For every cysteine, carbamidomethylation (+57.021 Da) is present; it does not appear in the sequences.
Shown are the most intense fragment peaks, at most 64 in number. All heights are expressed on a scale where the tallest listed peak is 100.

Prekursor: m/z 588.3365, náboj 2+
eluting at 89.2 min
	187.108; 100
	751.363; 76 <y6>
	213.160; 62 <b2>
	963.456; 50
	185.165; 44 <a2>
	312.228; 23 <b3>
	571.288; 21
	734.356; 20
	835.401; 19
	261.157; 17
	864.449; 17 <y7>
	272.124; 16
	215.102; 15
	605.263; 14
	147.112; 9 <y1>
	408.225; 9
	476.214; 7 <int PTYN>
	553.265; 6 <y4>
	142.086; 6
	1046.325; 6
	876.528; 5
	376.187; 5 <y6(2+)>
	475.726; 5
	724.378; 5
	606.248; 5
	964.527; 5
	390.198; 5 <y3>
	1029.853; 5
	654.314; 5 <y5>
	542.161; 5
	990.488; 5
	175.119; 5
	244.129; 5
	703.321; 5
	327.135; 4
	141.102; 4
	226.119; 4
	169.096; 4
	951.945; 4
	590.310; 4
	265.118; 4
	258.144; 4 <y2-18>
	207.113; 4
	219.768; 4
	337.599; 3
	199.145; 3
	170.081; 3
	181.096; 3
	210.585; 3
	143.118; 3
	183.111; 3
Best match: LVVIPTYNEK, probability 98%
Calculated mass: 1174.6598 Da
Mass error: -1.1 ppm
Intensity explained: 39%
Backbone bonds with an ion: 7 of 9
Neutral mass: 1174.658 Da
Order taken from the database: L1-V2, N8-E9

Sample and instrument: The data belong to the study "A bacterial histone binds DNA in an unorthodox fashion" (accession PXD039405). Sample details: organism: Bdellovibrio bacteriovorus; material: cells; extract: whole cell extract; method: Q Exactive, HCD, 120 min gradient. The protein sample was treated with trypsin for digestion. Fragmentation type: HCD.